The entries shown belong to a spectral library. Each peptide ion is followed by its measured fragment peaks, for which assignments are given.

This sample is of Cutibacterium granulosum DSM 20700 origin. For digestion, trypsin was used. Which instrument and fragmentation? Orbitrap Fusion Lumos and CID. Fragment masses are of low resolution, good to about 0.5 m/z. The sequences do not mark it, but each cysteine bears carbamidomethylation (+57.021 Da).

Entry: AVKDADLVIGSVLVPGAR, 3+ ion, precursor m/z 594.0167
273.1 <3>
284.1 <16>
301.1 <43> <b6++>
302.2 <4>
319.3 <13>
392.4 <6>
400.3 <82> <y4>
401.3 <44>
402.4 <6>
421.3 <5>
441.2 <5>
464.0 <4>
491.9 <5> <b10++>
499.4 <70> <y5>
500.4 <62>
501.4 <9>
514.2 <4>
527.5 <19>
535.4 <5> <b11++>
540.0 <15>
569.2 <5>
576.0 <50> <b12-H2O++>
576.9 <9>
583.0 <9>
585.1 <61> <b12++>
585.9 <7>
588.5 <17> <prec-H2O+++>
612.4 <100> <y6>
613.4 <46> <y6 isotope>
614.3 <9>
619.2 <3>
627.5 <8>
632.4 <4>
637.5 <26>
638.5 <8>
640.4 <3>
641.7 <54> <b13++>
642.4 <17>
691.1 <65> <b14++>
692.0 <6>
711.4 <7> <y7>
712.6 <5>
713.4 <4>
728.2 <7>
741.0 <47>
742.0 <7>
747.4 <4>
798.5 <5> <y8>
812.5 <15> <b8>
813.6 <7> <b8 isotope>
827.3 <6>
828.3 <4>
841.5 <16>
842.6 <8>
855.5 <3> <y9>
856.6 <3>
925.5 <4> <b9>
940.4 <10>
982.7 <4> <b10>
997.4 <9>
1069.6 <4> <b11>
1144.4 <12>
1145.4 <8>
1168.8 <4> <b12>
Match probability: 0.99

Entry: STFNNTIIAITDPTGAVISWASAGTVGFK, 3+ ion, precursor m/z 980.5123
351.2 <37> <y3>
450.3 <18> <b4 or y4>
538.3 <17>
551.4 <34> <y5>
608.3 <95> <y6>
609.4 <40> <y6 isotope>
679.4 <67> <y7>
742.5 <19>
755.5 <51>
760.4 <18> <b7-H2O>
761.4 <35> <b7-NH3>
762.4 <18> <b7-NH3 isotope>
766.5 <100> <y8>
767.4 <32> <y8 isotope>
825.1 <21> <y17++>
826.3 <21>
837.5 <87> <y9>
838.3 <30> <y9 isotope>
847.5 <23>
848.5 <17>
856.7 <17>
874.5 <37> <b8-NH3>
875.5 <24> <b8-NH3 isotope>
882.7 <29> <y18++>
883.6 <18>
890.5 <21>
891.5 <26> <b8>
892.5 <22>
928.5 <17>
933.2 <57> <y19++>
934.2 <28>
939.6 <28>
941.6 <17>
944.6 <20> <b9-H2O>
946.5 <19>
950.7 <16>
962.5 <40> <b9>
963.6 <42>
1003.5 <28>
1005.9 <18>
1023.7 <62> <y10>
1024.8 <35> <y10 isotope>
1025.7 <31>
1043.6 <18>
1057.6 <28> <b10-H2O>
1058.7 <17> <b10-H2O isotope>
1075.7 <66> <b10>
1076.7 <39> <b10 isotope>
1077.6 <21>
1081.9 <32> <y22++>
1088.4 <24>
1110.7 <59> <y11>
1111.6 <25> <y11 isotope>
1158.1 <19>
1176.7 <34> <b11>
1177.7 <28> <b11 isotope>
1223.7 <37> <y12>
1224.8 <30> <y12 isotope>
1286.0 <18>
1287.0 <43>
1291.7 <34> <b12>
1292.6 <30> <b12 isotope>
1370.8 <16> <b13-H2O>
1398.1 <18>
Match probability: 0.99

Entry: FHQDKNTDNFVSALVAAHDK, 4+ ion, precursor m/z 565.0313
187.1 <7>
200.1 <17> <y3++>
228.1 <16>
262.2 <8> <y2>
271.3 <6> <y5++>
274.2 <6>
285.1 <25> <b2>
320.8 <13> <y6++>
358.2 <6>
359.2 <5>
373.3 <7>
399.2 <7> <y3>
413.2 <7> <b3>
470.3 <31> <y4>
471.3 <9> <y4 isotope>
472.6 <7>
493.9 <8> <b8++>
496.4 <5>
502.4 <12> <b13+++>
505.4 <5>
506.3 <10>
514.3 <13>
541.3 <100> <y5>
542.3 <27> <y5 isotope>
543.2 <7>
547.1 <6>
556.1 <31>
556.9 <6>
592.4 <6>
615.5 <17> <b10-H2O++>
616.4 <8>
624.3 <11> <b10++>
625.2 <9>
627.3 <8> <y12-H2O++>
636.6 <10> <y12++>
640.4 <55> <y6>
641.4 <19> <y6 isotope>
653.1 <6>
658.6 <14> <y18+++>
686.4 <19>
708.7 <9>
717.6 <9> <b12++>
735.2 <6>
736.1 <9>
739.4 <8>
744.3 <21>
745.2 <6>
752.8 <14> <b13++>
753.5 <31> <y7>
771.5 <7>
800.6 <6>
801.5 <8> <y15++>
809.6 <48> <b14++>
810.6 <9>
814.5 <9>
901.6 <46>
902.5 <26>
903.5 <6>
911.6 <7> <y9>
912.5 <6> <y9 isotope>
913.5 <10>
914.5 <22>
915.4 <6>
954.6 <9>
Match probability: 0.99

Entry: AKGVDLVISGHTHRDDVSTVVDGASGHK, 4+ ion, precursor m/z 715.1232
410.3 <4> <y4-H2O>
428.3 <6> <y4>
556.3 <27> <y6>
557.2 <9> <y6 isotope>
559.4 <4>
568.2 <6>
584.3 <4> <b6>
601.4 <6>
619.3 <11>
652.0 <7>
653.4 <7>
658.0 <19>
663.8 <9> <b19+++>
671.4 <41> <y7>
672.3 <15> <y7 isotope>
673.4 <15>
680.3 <4>
683.4 <6> <b7>
685.4 <6>
687.5 <4>
688.2 <6>
689.4 <4>
691.0 <11>
691.7 <6>
694.2 <4>
695.1 <4>
697.2 <22>
698.4 <100>
699.4 <13>
702.5 <4>
704.1 <4>
704.9 <54>
705.6 <4>
706.6 <8>
730.0 <4>
752.3 <9>
758.9 <4>
768.2 <8>
769.2 <3>
770.4 <33> <y8>
771.5 <18> <y8 isotope>
772.5 <4>
787.2 <5>
791.2 <4>
796.6 <8> <b8>
834.6 <4>
835.4 <9>
852.8 <4>
869.5 <6> <y9>
870.4 <5>
880.9 <6>
881.6 <6>
887.2 <52> <y26+++>
887.9 <17>
901.5 <4>
910.6 <4>
945.0 <4>
970.5 <4> <y10>
986.4 <5>
987.5 <7>
995.4 <5>
1045.0 <10> <b20++>
1052.5 <4>
1057.5 <4> <y11>
Match probability: 0.99